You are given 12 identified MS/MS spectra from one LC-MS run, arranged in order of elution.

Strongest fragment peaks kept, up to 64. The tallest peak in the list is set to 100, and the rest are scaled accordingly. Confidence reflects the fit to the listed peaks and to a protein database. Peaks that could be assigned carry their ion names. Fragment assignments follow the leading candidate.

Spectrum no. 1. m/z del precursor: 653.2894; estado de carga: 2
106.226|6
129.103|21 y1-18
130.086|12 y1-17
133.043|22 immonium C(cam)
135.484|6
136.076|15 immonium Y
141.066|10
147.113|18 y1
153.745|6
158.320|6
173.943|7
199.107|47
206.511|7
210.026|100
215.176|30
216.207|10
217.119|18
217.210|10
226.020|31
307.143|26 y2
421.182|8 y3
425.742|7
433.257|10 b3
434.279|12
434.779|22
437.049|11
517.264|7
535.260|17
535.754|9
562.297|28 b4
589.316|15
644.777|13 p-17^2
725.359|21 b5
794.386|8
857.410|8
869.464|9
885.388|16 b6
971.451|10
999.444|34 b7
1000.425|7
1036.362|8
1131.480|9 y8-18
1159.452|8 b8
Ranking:
1. RLYEYC[Carbamidomethyl]NC[Carbamidomethyl]K [0.99]
Chemical formula: C55H84N16O17S2 | Calculated monoisotopic mass: 1304.5642 Da | Observed mass: 1304.564 Da

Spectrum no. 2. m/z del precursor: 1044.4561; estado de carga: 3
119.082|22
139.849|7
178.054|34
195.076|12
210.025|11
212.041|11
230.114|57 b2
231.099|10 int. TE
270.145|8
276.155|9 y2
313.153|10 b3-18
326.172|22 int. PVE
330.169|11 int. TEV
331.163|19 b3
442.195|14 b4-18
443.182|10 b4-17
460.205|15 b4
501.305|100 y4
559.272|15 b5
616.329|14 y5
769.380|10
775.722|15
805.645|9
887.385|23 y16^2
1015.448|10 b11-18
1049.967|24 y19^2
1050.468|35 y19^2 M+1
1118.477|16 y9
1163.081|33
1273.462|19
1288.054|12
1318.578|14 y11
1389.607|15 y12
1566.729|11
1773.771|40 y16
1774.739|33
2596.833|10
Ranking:
1. TQTEVGSGDGTPVEPESAAEAEEEDDPKEK [0.90]
Chemical formula: C127H199N33O59 | Calculated monoisotopic mass: 3130.3586 Da | Observed mass: 3130.346 Da

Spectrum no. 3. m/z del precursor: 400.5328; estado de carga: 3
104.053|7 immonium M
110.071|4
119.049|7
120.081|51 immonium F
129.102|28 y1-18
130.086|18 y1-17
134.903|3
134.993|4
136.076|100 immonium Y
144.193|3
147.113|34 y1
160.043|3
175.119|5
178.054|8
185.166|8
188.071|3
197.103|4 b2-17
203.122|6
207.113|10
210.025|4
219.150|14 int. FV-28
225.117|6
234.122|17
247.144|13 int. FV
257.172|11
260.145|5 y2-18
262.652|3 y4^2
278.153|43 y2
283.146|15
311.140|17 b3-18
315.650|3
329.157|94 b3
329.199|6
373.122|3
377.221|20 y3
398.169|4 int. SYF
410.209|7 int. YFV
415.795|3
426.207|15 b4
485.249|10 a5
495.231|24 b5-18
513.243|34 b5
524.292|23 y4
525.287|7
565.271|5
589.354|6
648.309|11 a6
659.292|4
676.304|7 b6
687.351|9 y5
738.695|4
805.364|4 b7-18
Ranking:
1. RGDPSYFVMK [0.99]
Chemical formula: C54H82N14O15S | Calculated monoisotopic mass: 1198.5805 Da | Observed mass: 1198.577 Da

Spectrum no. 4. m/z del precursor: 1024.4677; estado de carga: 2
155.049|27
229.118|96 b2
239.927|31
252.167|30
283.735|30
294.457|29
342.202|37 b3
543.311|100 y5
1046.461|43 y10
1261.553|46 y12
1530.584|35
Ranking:
1. VEIAESSANTGDDDTPADIK [0.90]
Chemical formula: C83H134N22O38 | Calculated monoisotopic mass: 2046.9229 Da | Observed mass: 2046.921 Da

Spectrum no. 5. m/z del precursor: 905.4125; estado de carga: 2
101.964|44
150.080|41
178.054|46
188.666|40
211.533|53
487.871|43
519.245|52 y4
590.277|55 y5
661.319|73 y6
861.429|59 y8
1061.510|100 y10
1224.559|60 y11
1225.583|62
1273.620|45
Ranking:
1. AAQDEAYAESLAADQEK [0.90]
Chemical formula: C75H116N20O32 | Calculated monoisotopic mass: 1808.8065 Da | Observed mass: 1808.810 Da

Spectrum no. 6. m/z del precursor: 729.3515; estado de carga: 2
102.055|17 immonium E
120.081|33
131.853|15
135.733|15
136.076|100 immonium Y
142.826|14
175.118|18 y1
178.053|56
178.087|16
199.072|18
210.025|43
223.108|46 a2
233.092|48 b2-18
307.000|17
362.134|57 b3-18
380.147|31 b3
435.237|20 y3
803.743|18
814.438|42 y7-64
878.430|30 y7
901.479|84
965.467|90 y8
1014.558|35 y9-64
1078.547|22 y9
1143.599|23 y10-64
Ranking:
1. YSELSSNELLM[Oxidation]R [0.90]
Chemical formula: C61H100N16O23S | Calculated monoisotopic mass: 1456.6868 Da | Observed mass: 1456.688 Da

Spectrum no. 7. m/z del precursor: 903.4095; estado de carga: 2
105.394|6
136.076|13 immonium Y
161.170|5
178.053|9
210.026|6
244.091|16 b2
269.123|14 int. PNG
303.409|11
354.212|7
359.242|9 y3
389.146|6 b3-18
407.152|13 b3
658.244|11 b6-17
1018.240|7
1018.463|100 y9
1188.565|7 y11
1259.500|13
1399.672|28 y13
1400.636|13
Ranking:
1. QDYPNGIPEC[Carbamidomethyl]GTDALR [0.90]
Chemical formula: C75H116N22O28S | Calculated monoisotopic mass: 1804.8050 Da | Observed mass: 1804.804 Da

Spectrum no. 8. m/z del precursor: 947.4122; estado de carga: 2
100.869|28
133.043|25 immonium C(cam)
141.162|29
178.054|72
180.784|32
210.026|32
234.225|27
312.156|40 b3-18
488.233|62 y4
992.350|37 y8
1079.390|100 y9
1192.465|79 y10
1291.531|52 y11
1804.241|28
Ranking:
1. ETVC[Carbamidomethyl]IVLSDDNC[Carbamidomethyl]PDEK [0.90]
Chemical formula: C76H124N20O32S2 | Calculated monoisotopic mass: 1892.8132 Da | Observed mass: 1892.810 Da

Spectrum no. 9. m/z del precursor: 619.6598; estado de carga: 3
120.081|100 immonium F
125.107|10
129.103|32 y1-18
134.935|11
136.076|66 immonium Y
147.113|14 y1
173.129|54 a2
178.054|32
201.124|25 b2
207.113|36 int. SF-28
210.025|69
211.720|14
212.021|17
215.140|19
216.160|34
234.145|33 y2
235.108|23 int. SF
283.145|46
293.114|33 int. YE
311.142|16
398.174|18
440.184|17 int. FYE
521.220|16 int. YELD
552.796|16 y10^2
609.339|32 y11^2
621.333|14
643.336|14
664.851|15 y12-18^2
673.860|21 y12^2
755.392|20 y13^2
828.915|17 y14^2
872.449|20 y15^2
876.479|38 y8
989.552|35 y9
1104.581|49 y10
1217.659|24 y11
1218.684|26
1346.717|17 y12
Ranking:
1. ISFYELDLSDKQALSK [0.99]
Chemical formula: C84H133N19O28 | Calculated monoisotopic mass: 1855.9567 Da | Observed mass: 1855.958 Da

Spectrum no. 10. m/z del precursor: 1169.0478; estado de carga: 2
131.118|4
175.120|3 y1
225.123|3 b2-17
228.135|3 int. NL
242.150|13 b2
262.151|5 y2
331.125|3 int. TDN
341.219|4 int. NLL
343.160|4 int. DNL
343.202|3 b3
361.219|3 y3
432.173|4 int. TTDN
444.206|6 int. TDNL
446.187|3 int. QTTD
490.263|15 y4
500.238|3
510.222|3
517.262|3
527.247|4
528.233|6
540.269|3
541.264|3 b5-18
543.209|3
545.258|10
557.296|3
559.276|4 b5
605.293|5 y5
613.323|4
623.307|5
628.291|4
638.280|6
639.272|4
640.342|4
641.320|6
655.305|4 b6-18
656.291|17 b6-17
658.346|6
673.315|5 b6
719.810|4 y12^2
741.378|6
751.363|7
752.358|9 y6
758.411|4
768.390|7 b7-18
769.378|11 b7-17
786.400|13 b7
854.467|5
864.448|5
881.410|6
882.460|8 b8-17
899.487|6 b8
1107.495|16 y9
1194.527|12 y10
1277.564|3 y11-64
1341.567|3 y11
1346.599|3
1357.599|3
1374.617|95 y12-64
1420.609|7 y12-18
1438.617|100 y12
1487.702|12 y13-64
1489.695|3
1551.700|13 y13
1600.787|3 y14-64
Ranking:
1. LQTTDNLLPM[Oxidation]SPEEFDEVSR [0.99]
Chemical formula: C99H157N25O38S | Calculated monoisotopic mass: 2336.0842 Da | Observed mass: 2336.081 Da

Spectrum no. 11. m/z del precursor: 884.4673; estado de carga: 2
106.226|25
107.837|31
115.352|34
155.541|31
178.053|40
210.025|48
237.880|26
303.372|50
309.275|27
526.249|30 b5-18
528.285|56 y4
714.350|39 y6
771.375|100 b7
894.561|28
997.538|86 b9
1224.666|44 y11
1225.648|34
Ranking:
1. SVDEIQVLLGGEPQQR [0.90]
Chemical formula: C75H126N22O27 | Calculated monoisotopic mass: 1766.9163 Da | Observed mass: 1766.920 Da

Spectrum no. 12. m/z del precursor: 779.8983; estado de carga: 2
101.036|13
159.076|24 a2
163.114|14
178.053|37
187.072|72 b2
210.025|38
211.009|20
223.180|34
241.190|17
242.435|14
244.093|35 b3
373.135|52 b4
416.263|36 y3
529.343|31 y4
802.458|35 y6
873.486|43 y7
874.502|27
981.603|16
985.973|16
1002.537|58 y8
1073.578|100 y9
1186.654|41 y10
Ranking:
1. DAGEIAEAC[Carbamidomethyl]LLLQR [0.99]
Chemical formula: C65H111N19O23S | Calculated monoisotopic mass: 1557.7821 Da | Observed mass: 1557.782 Da

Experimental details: The sample was digested using trypsin. Tandem mass spectra were obtained on Q Exactive by means of HCD fragmentation.